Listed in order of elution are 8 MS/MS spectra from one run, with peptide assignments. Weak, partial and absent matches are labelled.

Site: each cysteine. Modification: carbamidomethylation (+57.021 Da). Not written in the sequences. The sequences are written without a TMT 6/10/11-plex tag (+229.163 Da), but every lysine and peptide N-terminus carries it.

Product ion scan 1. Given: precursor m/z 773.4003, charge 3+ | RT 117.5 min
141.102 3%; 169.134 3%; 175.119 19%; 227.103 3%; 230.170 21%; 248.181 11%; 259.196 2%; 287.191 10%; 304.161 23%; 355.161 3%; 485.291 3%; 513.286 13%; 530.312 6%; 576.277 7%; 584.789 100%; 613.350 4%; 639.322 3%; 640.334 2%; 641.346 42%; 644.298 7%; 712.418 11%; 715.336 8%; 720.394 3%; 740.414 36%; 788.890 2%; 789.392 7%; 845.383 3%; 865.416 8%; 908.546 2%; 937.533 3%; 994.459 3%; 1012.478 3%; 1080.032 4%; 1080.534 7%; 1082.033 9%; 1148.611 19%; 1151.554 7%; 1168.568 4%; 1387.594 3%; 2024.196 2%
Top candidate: GPEQVPVPDPAREAGGPEER at M+2
How sure: 0.90
PTMs: only the fixed ones | Monoisotopic mass: 2315.1709 Da | Matched intensity: 80%
Interpreted peaks:
  175.119 y1
  227.103 int. PE
  230.170 whole tag
  259.196 a1
  287.191 b1
  304.161 y2
  355.161 int. PEQ
  485.291 a3
  513.286 b3
  576.277 y11-NH3^2+
  584.789 y11^2+
  613.350 a4
  641.346 b4
  644.298 y6
  712.418 a5
  715.336 y7
  740.414 b5
  788.890 y15^2+
  789.392 y15^2+ 13C
  1148.611 b9
  1168.568 y11

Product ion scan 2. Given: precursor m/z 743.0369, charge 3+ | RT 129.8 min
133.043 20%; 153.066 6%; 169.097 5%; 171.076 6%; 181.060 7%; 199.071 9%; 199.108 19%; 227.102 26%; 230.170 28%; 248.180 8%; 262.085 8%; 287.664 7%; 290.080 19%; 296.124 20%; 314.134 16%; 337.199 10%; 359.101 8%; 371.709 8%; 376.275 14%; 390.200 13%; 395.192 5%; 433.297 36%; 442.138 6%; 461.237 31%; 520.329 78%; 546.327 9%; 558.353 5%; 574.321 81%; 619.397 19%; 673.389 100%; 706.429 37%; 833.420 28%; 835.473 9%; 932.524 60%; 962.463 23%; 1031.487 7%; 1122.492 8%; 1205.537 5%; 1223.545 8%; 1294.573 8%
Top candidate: CALVCECTAPESVSGK at M+1
How sure: 0.99
PTMs: only the fixed ones | Monoisotopic mass: 2225.0896 Da | Matched intensity: 89%
Interpreted peaks:
  133.043 immonium C(cam)
  169.097 int. AP
  199.108 int. PE-CO
  227.102 int. PE
  230.170 whole tag
  262.085 int. CT
  290.080 int. CE
  296.124 int. PES-H2O
  314.134 int. PES
  376.275 y1
  390.200 b1
  433.297 y2
  461.237 b2
  520.329 y3
  546.327 a3
  574.321 b3
  619.397 y4
  673.389 b4
  706.429 y5
  833.420 b5
  835.473 y6
  932.524 y7
  962.463 b6
  1122.492 b7
  1205.537 b8-H2O
  1223.545 b8
  1294.573 b9

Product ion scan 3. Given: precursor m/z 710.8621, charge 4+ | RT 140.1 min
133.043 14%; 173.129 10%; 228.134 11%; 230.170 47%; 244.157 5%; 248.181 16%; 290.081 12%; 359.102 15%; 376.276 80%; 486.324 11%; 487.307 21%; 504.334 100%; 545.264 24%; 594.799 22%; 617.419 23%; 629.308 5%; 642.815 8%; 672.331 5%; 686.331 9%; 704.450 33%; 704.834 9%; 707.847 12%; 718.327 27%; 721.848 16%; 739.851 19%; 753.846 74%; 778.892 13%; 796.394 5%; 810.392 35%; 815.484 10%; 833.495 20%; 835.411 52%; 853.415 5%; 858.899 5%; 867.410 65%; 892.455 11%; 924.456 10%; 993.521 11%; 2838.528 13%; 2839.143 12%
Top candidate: GEMSRP(ox)GEVCSALNLCESLQK at M+1
How sure: 0.55
Lower-ranked matches: GEM(ox)SRPGEVCSALNLCESLQK at M+1 (prob. 0.40)
Interpreted peaks (best match):
  133.043 immonium C(cam)
  228.134 int. LN
  230.170 whole tag
  244.157 y2-NH3^2+
  290.081 int. CE
  376.276 y1
  486.324 y2-H2O
  487.307 y2-NH3
  504.334 y2
  545.264 b8^2+
  594.799 b9^2+
  617.419 y3
  704.450 y4
  718.327 b11^2+
  753.846 b12^2+
  810.392 b13^2+
  815.484 y5-H2O
  833.495 y5
  858.899 b14-NH3^2+
  867.410 b14^2+
  993.521 y6

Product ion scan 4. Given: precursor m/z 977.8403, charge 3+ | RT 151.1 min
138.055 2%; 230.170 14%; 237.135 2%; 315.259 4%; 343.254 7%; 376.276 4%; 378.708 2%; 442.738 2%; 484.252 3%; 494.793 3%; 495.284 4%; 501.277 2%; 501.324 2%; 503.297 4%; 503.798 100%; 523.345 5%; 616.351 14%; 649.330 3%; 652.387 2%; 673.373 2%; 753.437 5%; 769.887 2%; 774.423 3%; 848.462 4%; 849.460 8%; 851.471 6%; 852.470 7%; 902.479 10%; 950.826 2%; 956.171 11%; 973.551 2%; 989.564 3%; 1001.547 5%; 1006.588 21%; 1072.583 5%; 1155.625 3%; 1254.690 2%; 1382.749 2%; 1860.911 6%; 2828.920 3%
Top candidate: IGTDGTQVAM(ox)VQFTDDPRTEFK at M+1
How sure: 0.99
PTMs: oxidation on M10 | Monoisotopic mass: 2929.4897 Da | Matched intensity: 83%
Interpreted peaks:
  230.170 whole tag
  315.259 a1
  343.254 b1
  376.276 y1
  484.252 int. PRTE
  494.793 y6-H2O^2+
  495.284 y6-NH3^2+
  501.324 b3
  503.798 y6^2+
  523.345 y2
  616.351 b4
  652.387 y3
  673.373 b5
  753.437 y4
  774.423 b6
  902.479 b7
  956.171 precursor-CH4SO^3+
  973.551 a8
  989.564 y6-NH3
  1001.547 b8
  1006.588 y6
  1072.583 b9
  1155.625 b10-CH4SO
  1254.690 b11-CH4SO
  1382.749 b12-CH4SO
  1860.911 b16-CH4SO

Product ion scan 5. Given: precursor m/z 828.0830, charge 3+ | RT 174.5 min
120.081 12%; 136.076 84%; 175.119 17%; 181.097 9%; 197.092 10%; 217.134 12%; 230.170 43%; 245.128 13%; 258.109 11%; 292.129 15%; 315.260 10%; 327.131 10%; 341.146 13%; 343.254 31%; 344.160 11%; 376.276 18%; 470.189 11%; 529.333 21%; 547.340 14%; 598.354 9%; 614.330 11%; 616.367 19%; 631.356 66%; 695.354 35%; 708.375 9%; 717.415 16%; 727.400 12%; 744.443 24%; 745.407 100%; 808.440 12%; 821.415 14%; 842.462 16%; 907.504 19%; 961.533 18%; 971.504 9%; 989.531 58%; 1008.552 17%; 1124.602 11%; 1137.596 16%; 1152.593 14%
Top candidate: IWSEPFYQETYLPYM(ox)IR at M+1
How sure: 0.90
Lower-ranked matches: IWSEPFYQETYLP(ox)YMIR at M+1 (prob. 0.10)
PTMs: oxidation on M15 | Monoisotopic mass: 2480.2289 Da | Matched intensity: 85%
Interpreted peaks (best match):
  120.081 immonium F
  136.076 immonium Y
  175.119 y1
  217.134 int. PF-CO
  230.170 whole tag
  245.128 int. PF
  258.109 int. QE
  292.129 int. YQ
  315.260 a1
  343.254 b1
  529.333 b2
  598.354 b3-H2O
  616.367 b3
  631.356 y5-CH4SO
  695.354 y5
  717.415 a4
  727.400 b4-H2O
  744.443 y6-CH4SO
  745.407 b4
  808.440 y6
  842.462 b5
  907.504 y7-CH4SO
  961.533 a6
  971.504 y7
  989.531 b6
  1008.552 y8-CH4SO
  1124.602 a7
  1137.596 y9-CH4SO
  1152.593 b7

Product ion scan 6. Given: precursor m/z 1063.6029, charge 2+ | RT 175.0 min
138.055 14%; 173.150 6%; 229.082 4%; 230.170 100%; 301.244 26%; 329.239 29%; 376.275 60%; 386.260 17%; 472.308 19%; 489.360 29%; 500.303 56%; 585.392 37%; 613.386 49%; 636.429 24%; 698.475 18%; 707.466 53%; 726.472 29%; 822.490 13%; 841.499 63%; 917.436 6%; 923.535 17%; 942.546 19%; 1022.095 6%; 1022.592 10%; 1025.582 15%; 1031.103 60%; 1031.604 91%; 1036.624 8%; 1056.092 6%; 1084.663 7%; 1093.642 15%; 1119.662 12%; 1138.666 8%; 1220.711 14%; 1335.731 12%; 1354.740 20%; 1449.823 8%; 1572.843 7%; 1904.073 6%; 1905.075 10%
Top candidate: VGNIIDTM(ox)ITDAFLK at M+1
How sure: 0.99
PTMs: oxidation on M8 | Monoisotopic mass: 2124.1906 Da | Matched intensity: 90%
Interpreted peaks:
  230.170 whole tag
  301.244 a1
  329.239 b1
  376.275 y1
  386.260 b2
  472.308 a3
  489.360 y2
  500.303 b3
  585.392 a4
  613.386 b4
  636.429 y3
  698.475 a5
  707.466 y4
  726.472 b5
  822.490 y5
  841.499 b6
  923.535 y6
  942.546 b7
  1025.582 b8-CH4SO
  1031.103 precursor-CH4SO^2+
  1031.604 precursor-CH4SO^2+ 13C
  1036.624 y7
  1119.662 y8-CH4SO
  1138.666 b9-CH4SO
  1220.711 y9-CH4SO
  1335.731 y10-CH4SO
  1354.740 b11-CH4SO
  1572.843 b13-CH4SO

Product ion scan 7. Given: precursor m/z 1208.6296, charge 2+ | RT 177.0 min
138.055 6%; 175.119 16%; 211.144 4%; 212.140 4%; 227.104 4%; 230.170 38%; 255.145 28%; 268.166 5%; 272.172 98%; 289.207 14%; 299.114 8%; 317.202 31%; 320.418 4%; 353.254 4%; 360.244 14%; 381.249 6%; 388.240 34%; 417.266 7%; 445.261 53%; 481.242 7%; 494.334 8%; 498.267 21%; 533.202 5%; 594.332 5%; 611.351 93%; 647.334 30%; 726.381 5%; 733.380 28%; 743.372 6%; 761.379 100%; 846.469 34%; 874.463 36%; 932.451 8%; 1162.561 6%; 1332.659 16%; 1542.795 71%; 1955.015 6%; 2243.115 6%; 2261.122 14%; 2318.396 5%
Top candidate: SAGW(ox)NIPIGLLYCDLPEPR
How sure: 0.90
PTMs: oxidation on W4 | Monoisotopic mass: 2415.2460 Da | Matched intensity: 92%
Interpreted peaks:
  175.119 y1
  211.144 int. IP
  227.104 int. PE
  230.170 whole tag
  255.145 y2-NH3
  268.166 int. PIG
  272.172 y2
  289.207 a1
  317.202 b1
  360.244 a2
  381.249 int. IPIG
  388.240 b2
  417.266 a3
  445.261 b3
  481.242 y4-NH3
  494.334 int. PIGLL
  498.267 y4
  611.351 y5
  647.334 b4
  726.381 y6
  733.380 a5
  743.372 b5-H2O
  761.379 b5
  846.469 a6
  874.463 b6
  1162.561 y9
  1332.659 y11
  1542.795 y13

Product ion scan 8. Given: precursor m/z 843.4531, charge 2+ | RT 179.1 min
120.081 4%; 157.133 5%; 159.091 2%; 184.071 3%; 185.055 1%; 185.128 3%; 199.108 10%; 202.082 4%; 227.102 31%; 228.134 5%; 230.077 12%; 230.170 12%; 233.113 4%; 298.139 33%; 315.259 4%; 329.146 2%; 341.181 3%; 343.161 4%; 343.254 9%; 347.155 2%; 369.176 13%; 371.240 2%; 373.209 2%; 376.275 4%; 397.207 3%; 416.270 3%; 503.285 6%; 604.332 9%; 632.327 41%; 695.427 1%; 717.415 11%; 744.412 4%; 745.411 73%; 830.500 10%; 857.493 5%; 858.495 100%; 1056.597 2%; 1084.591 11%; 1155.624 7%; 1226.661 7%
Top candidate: ICELLPEAAINDV
How sure: 0.99
PTMs: only the fixed ones | Monoisotopic mass: 1684.8909 Da | Matched intensity: 92%
Interpreted peaks:
  157.133 int. AI-CO
  185.128 int. AI
  199.108 int. PE-CO
  202.082 int. ND-CO
  227.102 int. PE
  228.134 int. IN
  230.077 int. ND
  230.170 whole tag
  233.113 y2
  298.139 int. PEA
  315.259 a1
  329.146 y3-H2O
  343.161 int. IND
  343.254 b1
  347.155 y3
  369.176 int. PEAA
  503.285 b2
  604.332 a3
  632.327 b3
  717.415 a4
  745.411 b4
  830.500 a5
  858.495 b5
  1056.597 a7
  1084.591 b7
  1155.624 b8
  1226.661 b9

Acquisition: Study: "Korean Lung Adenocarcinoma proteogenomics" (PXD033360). The sample originates from Homo sapiens. Sample details: material: lung tissue; clinical group: never-smoker lung adenocarcinoma without EGFR or ALK alteration; extract: tryptic peptides, high-pH reversed-phase fraction, global proteome; fraction: 11. Proteolysis: trypsin. Instrument = Q Exactive; fragmentation = HCD.